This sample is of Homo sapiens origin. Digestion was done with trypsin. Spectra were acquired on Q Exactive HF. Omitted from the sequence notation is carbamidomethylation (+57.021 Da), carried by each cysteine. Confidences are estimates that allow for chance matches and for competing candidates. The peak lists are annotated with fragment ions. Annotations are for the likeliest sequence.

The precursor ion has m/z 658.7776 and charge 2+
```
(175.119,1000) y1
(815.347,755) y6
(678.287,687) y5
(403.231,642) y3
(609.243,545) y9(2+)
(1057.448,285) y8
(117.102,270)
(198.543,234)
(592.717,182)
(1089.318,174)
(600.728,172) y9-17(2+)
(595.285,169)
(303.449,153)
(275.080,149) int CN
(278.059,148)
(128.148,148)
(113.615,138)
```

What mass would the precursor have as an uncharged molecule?
1315.541 Da; that is (m/z − 1.00728) times 2.

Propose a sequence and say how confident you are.
VCNQHCDIDR
Certainty: 99%